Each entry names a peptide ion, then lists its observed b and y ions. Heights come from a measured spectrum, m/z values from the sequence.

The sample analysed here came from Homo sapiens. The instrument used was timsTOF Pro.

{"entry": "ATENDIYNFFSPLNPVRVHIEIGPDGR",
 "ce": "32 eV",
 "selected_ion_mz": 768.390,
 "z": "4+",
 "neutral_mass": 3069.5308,
 "mz_array": [928.5105,372.1878,232.1404,743.3682,884.9945,644.2886,1068.4633,674.3782,416.1776,836.4681,807.3519,722.9046,1132.6003,501.2416,531.2045,779.9261,921.3948,856.4523,614.3256,1002.0447,1075.5789],
 "intensity_array": [100,63,52,48,46,44,41,41,38,37,34,34,32,31,27,27,23,22,21,15,15],
 "ann": ["y17(2+)","y7(2+)","y2","y7","y16(2+)","b6","b9","y12(2+)","b4","y15(2+)","b7","y13(2+)","y20(2+)","y5","b5","y14(2+)","b8","y8","y6","y18(2+)","y19(2+)"]}

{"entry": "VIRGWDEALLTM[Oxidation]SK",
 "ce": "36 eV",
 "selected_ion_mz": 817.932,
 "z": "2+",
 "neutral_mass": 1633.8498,
 "mz_array": [369.2609,381.1802,727.3886,482.2279,612.3616,1153.6365,595.3120,1040.5524,1023.5027,856.4312],
 "intensity_array": [100,95,81,59,54,52,45,42,25,21],
 "ann": ["b3","y3","b6","y4","b5","b10","y5","b9","y9","b7"]}

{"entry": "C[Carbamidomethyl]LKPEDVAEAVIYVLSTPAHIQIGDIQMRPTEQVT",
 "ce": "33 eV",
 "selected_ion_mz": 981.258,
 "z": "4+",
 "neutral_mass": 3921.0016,
 "mz_array": [850.9500,794.4080,744.8738,1111.5653,674.3356,1068.0493,1168.1074,521.7473,663.3421,1113.5245,830.4366,1218.1356],
 "intensity_array": [100,72,68,66,65,58,57,53,45,42,35,32],
 "ann": ["b15(2+)","b14(2+)","b13(2+)","y20(2+)","y6","y19(2+)","y21(2+)","b9(2+)","b12(2+)","b10","y7","b22(2+)"]}

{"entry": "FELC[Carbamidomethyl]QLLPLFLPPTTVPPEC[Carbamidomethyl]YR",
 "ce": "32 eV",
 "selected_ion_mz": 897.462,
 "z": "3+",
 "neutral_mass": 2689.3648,
 "mz_array": [791.3756,950.5055,658.8188,610.2924,1122.5248,821.3610,1374.7490,498.2129,904.4597,1219.5776],
 "intensity_array": [100,77,63,55,40,39,31,28,13,6],
 "ann": ["b6","y16(2+)","y11(2+)","y10(2+)","y9","y6","b11","y3","b7","y10"]}

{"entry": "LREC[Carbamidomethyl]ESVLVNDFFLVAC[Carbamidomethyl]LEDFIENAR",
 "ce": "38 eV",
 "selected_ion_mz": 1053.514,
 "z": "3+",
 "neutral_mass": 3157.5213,
 "mz_array": [1083.5398,489.2416,633.7928,658.3192,805.3876,1337.6155,946.9824,731.8534,861.9296,718.8456,1279.1088,848.9218,874.4088,1086.5612,749.3940,864.4210,1106.5476,993.4636,360.1990,602.3256,1436.6838,911.4638,688.3083,1205.5745,1266.5784,1200.6041],
 "intensity_array": [100,78,75,67,62,62,56,55,55,54,53,50,48,48,42,41,41,39,38,35,33,30,28,28,26,5],
 "ann": ["b18(2+)","y4","y10(2+)","b11(2+)","b13(2+)","y11","b16(2+)","b12(2+)","b14(2+)","y12(2+)","b21(2+)","y14(2+)","b7","b9","y6","y7","y9","y8","y3","y5","y12","b15(2+)","b5","b20(2+)","y10","b10"]}

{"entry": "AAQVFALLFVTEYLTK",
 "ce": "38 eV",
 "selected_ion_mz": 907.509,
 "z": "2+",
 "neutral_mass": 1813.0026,
 "mz_array": [1000.5350,853.4666,814.4822,271.1401,701.3981,588.3140,517.2769,1161.6666,754.3981,1297.7402,1113.6190],
 "intensity_array": [100,84,78,73,71,66,65,59,52,26,9],
 "ann": ["y8","y7","b8","b3","b7","b6","b5","b11","y6","y11","y9"]}

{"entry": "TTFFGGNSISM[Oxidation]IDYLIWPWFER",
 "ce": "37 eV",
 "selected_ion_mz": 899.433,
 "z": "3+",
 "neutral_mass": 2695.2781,
 "mz_array": [812.3574,725.3253,734.3621,451.2299,925.4414,920.4413,1033.5254],
 "intensity_array": [100,72,71,52,43,19,15],
 "ann": ["b8","b7","y5","y3","b9","y6","y7"]}

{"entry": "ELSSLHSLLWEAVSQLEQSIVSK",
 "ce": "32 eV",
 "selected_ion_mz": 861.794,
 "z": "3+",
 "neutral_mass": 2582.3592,
 "mz_array": [683.8537,661.3879,234.1448,897.4753,790.4305,980.5411,1118.6052,903.5146,1175.6180,1295.6631],
 "intensity_array": [100,82,81,58,50,48,43,43,36,30],
 "ann": ["b12(2+)","y6","y2","b16(2+)","y7","b9","y10","y8","b21(2+)","b11"]}

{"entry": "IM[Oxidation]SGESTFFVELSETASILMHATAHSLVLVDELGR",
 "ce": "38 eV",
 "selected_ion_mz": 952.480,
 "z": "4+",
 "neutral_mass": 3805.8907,
 "mz_array": [931.5013,1182.1230,621.2549,801.4465,1117.6017,348.1588,1016.4393,869.3710],
 "intensity_array": [100,92,82,80,77,73,72,62],
 "ann": ["y17(2+)","y22(2+)","b6","y7","y21(2+)","b3","b9","b8"]}

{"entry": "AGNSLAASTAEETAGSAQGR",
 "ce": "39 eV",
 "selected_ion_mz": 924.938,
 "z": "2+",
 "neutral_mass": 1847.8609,
 "mz_array": [672.3311,1076.4967,575.2896,431.2361,518.2681,514.2620,1335.6135,747.3744,1264.5764,232.1404,585.2991,443.2249,1005.4596,646.3267,1102.5011,773.3788,1331.6074],
 "intensity_array": [100,92,78,74,74,69,65,58,57,52,52,48,36,34,27,26,8],
 "ann": ["b8","y11","y6","y4","y5","b6","y14","y8","y13","y2","b7","b5","y10","y7","b12","b9","b15"]}

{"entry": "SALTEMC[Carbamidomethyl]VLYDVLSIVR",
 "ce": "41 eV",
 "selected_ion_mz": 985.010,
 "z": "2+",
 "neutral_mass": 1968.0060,
 "mz_array": [474.3035,686.4559,373.2082,587.3875,892.3903,1005.4744,1077.6302,964.5462],
 "intensity_array": [100,79,75,58,55,55,48,40],
 "ann": ["y4","y6","b4","y5","b8","b9","y9","y8"]}

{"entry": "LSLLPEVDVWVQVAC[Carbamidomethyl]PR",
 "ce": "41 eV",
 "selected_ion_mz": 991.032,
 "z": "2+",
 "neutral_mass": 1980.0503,
 "mz_array": [432.2024,314.2074,602.3079,503.2395,427.2915,966.5506,1328.6780,1152.6299,867.4822,730.3665],
 "intensity_array": [100,91,77,75,69,65,51,50,46,43],
 "ann": ["y3","b3","y5","y4","b4","b9","y11","b10","b8","y6"]}

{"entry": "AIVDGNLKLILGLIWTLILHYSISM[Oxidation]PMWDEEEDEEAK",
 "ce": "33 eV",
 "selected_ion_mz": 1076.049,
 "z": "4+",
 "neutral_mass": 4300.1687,
 "mz_array": [754.2983,683.3723,811.4672,871.3320,927.8740,640.2517,717.4581,978.3898,1234.5353,1397.8007,849.3472,1093.4167,720.3046,974.1057,1279.4961,1099.1772,1224.2249],
 "intensity_array": [100,93,83,81,80,77,77,77,77,76,63,60,53,44,32,26,19],
 "ann": ["y12(2+)","b7","b8","y14(2+)","y15(2+)","y10(2+)","b14(2+)","y8","y20(2+)","b25(2+)","y7","y9","y6","b18(2+)","y10","b20(2+)","b22(2+)"]}